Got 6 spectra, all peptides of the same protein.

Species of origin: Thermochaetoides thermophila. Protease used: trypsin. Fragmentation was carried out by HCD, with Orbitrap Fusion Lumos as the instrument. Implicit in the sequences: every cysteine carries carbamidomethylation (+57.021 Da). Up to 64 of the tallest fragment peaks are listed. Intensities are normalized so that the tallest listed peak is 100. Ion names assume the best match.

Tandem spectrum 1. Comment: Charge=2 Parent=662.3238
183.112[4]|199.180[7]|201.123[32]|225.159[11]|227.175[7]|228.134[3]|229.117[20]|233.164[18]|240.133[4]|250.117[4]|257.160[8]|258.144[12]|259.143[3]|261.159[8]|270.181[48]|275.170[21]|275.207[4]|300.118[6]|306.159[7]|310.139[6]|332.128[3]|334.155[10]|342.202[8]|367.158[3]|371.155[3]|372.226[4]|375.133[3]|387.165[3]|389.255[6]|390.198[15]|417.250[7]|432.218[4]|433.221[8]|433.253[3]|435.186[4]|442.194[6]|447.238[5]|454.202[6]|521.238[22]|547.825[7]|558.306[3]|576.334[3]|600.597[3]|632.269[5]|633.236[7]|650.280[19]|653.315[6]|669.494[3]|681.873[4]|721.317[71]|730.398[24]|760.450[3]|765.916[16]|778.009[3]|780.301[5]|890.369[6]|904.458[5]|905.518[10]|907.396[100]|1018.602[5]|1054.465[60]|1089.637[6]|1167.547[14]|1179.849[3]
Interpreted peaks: y2 (275.170), y3 (390.198), y4 (521.238), y5 (650.280), y6 (721.317), y7 (907.396), y7++ (454.202), y8 (1054.465), y9 (1167.547), b3 (270.181), b4 (417.250), y2-H2O (257.160), y2-NH3 (258.144), y5-H2O (632.269), y7-NH3 (890.369), a4 (389.255), parent-H2O++ (653.315), internal-LF-CO (233.164), internal-LF (261.159), internal-FW-CO (306.159), internal-AEM (332.128), internal-FW (334.155), internal-MDQ (375.133), internal-WAE (387.165), internal-LFW (447.238)
Peptide call: GVLFWAEMDQK (99%)

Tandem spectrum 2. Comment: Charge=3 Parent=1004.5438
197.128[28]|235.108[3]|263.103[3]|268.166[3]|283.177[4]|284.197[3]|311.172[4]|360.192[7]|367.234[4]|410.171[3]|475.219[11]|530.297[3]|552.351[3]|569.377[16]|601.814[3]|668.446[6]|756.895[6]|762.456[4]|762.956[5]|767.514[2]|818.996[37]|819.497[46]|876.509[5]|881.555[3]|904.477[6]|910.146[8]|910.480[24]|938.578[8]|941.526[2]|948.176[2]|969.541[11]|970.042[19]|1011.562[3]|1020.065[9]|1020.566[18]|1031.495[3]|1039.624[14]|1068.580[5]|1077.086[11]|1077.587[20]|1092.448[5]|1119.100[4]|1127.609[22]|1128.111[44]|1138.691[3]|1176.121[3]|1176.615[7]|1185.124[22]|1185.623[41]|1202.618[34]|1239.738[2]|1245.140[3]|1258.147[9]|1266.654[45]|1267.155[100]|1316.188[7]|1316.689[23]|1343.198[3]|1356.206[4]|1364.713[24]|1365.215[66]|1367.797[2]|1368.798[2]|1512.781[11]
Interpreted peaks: y5 (569.377), y6 (668.446), y7 (767.514), y8 (881.555), y9 (938.578), y10 (1039.624), y11 (1138.691), y12 (1239.738), y13 (1367.797), y14++ (762.456), y15++ (818.996), y16++ (876.509), y18++ (969.541), y19++ (1020.065), y20++ (1077.086), y21++ (1127.609), y22++ (1185.124), y23++ (1266.654), y24++ (1316.188), y25++ (1364.713), y25+++ (910.146), b3 (284.197), y5-NH3 (552.351), y20-NH3++ (1068.580), y21-NH3++ (1119.100), y22-H2O++ (1176.121), y22-NH3++ (1176.615), y23-NH3++ (1258.147), y25-NH3++ (1356.206), internal-GIP (268.166), internal-PVY (360.192), internal-GIPV (367.234), internal-PVYD (475.219), y14++ 13C (762.956), y15++ 13C (819.497), y18++ 13C (970.042), y19++ 13C (1020.566), y20++ 13C (1077.587), y21++ 13C (1128.111), y22++ 13C (1185.623), y23++ 13C (1267.155), y25++ 13C (1365.215), y13 13C (1368.798)
Peptide call: LGIPVYDTNTGEDIRQTVTGNVVPALIR (99%)

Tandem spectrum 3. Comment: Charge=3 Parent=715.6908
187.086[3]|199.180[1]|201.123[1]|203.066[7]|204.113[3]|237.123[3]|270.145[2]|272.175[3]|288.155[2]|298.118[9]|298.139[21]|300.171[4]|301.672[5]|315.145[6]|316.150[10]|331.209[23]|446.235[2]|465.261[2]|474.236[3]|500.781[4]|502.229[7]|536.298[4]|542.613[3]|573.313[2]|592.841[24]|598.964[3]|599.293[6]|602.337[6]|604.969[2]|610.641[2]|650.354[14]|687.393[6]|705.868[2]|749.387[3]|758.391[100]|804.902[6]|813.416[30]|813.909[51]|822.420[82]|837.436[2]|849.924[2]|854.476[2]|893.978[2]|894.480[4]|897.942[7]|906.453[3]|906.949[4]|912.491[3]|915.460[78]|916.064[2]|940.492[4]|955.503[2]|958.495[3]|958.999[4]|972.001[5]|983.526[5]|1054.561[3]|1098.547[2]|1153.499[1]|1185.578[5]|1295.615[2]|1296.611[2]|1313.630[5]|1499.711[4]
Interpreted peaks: y3 (331.209), y4 (446.235), y5 (602.337), y5++ (301.672), y8++ (465.261), y9++ (500.781), y10++ (536.298), y11++ (592.841), y12++ (650.354), y14++ (758.391), y15++ (822.420), y16++ (915.460), y16+++ (610.641), y17++ (972.001), b2 (203.066), b3 (316.150), b4 (502.229), y7-NH3 (813.416), y8-NH3 (912.491), y9-NH3 (983.526), y10-NH3 (1054.561), y13-H2O++ (705.868), y14-H2O++ (749.387), y15-NH3++ (813.909), y16-H2O++ (906.453), y16-NH3++ (906.949), b3-H2O (298.139), a3 (288.155), a4 (474.236), internal-SL (201.123), internal-LW-CO (272.175), internal-LW (300.171), internal-WQ (315.145)
Peptide call: DSLWQSEDLAAVIDRDVGR (99%)

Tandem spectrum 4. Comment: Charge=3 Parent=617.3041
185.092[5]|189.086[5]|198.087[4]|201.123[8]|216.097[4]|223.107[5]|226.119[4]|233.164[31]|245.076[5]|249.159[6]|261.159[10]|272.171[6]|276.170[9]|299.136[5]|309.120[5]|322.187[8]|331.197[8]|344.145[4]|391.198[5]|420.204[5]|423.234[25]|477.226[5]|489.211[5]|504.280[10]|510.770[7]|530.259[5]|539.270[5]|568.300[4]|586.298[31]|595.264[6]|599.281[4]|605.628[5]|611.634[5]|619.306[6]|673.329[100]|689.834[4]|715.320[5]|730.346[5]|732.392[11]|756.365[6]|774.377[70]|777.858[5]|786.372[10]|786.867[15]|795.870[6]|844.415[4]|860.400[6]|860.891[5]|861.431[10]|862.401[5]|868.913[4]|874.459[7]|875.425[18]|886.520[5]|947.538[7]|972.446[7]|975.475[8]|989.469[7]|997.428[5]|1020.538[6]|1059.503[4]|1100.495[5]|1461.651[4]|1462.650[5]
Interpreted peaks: y2 (322.187), y3 (423.234), y4 (586.298), y5 (673.329), y6 (774.377), y7 (875.425), y8 (989.469), y12 (1461.651), y14++ (868.913), b2 (261.159), b4 (504.280), b6 (732.392), b7 (861.431), b8 (975.475), y6-H2O (756.365), y8-NH3 (972.446), y9-H2O (1100.495), y13-H2O++ (786.372), y13-NH3++ (786.867), y14-NH3++ (860.400), b7-NH3 (844.415), b9-NH3 (1059.503), a2 (233.164), internal-TS (189.086), internal-NT-H2O (198.087), internal-NT (216.097), internal-DE (245.076), internal-FK (276.170), internal-DID (344.145), internal-FKD (391.198), y12 13C (1462.650)
Peptide call: IFKDIDENTTSYTFR (99%)

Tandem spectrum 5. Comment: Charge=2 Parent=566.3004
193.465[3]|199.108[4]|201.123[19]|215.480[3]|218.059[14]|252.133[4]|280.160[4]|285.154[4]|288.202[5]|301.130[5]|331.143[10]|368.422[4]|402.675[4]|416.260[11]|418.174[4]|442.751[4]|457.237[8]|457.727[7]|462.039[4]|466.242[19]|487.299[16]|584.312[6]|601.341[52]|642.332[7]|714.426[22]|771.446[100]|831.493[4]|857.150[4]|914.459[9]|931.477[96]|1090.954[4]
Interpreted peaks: y2 (288.202), y3 (416.260), y4 (487.299), y5 (601.341), y6 (714.426), y7 (771.446), y8 (931.477), y8++ (466.242), b2 (201.123), b4 (418.174), y5-NH3 (584.312), y8-NH3++ (457.727), internal-CG (218.059), internal-GLN (285.154), internal-LCG (331.143)
Peptide call: SLCGLNAQLR (99%)

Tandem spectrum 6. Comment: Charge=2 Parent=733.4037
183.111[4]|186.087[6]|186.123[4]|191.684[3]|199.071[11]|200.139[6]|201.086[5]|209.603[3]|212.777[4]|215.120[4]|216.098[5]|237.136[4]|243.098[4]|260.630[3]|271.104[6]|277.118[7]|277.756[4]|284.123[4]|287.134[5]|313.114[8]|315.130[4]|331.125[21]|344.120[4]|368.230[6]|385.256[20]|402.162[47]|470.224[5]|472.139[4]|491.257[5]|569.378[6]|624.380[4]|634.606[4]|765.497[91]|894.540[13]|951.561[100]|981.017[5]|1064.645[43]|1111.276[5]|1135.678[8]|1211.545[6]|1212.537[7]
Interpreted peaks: y3 (385.256), y5 (569.378), y7 (765.497), y8 (894.540), y9 (951.561), y10 (1064.645), y11 (1135.678), b3 (331.125), b4 (402.162), y3-NH3 (368.230), b2-H2O (199.071), b3-H2O (313.114), internal-NA (186.087), internal-TN (216.098), internal-GEP (284.123), internal-TNA (287.134)
Peptide call: DTNALGEPVALPLR (99%)

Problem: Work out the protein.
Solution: Fatty acid synthase subunit beta (CTHT_0037750, G0S867, Chaetomium thermophilum).